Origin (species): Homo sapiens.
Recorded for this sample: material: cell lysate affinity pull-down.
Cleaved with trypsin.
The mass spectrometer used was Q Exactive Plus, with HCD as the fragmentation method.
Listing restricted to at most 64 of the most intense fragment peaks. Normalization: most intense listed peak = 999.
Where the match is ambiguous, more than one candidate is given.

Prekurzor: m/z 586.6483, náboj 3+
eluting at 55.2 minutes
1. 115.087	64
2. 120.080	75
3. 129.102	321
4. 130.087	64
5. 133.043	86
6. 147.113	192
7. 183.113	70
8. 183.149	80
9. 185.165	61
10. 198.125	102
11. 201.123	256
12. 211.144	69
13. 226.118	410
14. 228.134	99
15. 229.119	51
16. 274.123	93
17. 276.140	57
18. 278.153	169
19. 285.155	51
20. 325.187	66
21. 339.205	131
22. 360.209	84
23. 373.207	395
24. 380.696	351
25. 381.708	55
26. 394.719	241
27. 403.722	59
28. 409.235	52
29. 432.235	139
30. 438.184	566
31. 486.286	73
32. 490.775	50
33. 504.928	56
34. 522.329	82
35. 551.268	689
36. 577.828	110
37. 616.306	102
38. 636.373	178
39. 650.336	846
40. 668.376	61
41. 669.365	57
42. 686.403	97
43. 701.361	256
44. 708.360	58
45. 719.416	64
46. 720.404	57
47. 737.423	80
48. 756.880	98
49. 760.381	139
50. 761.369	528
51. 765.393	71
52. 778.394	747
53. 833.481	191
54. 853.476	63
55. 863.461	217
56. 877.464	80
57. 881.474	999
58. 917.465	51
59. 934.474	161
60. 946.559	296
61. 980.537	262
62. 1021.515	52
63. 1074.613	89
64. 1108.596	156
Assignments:
y1-H2O	129.102
y1-NH3	130.087
C(cam) immonium	133.043
y1	147.113
a2	183.149
b2	211.144
LN internal	228.134
IC[+57.0215] internal	274.123
y4²⁺	276.140
y2	278.153
GVQ internal	285.155
PLN internal	325.187
y3	438.184
b5	522.329
y4	551.268
b6	636.373
y5	650.336
b7-H2O	719.416
b7	737.423
y6-NH3	761.369
y14-H2O²⁺	765.393
y6	778.394
a9	853.476
b9-H2O	863.461
y7	877.464
b9	881.474
y8-NH3	917.465
y8	934.474
b10	980.537
y9	1021.515
b11	1108.596
Rank 1: IPTPLNTSGVQVIC[+57.0215]MK (98%)
Mods: carbamidomethylation on C14 | Monoisotopic mass: 1756.9216 Da | Mass error: +0.9 ppm | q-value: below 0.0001 | Protein: AP-2 complex subunit mu (AP2M1, Q96CW1) | Taxon: Homo sapiens | Precursor neutral mass: 1756.923 Da | Residues the ladder does not order: I1-P2, T3-L5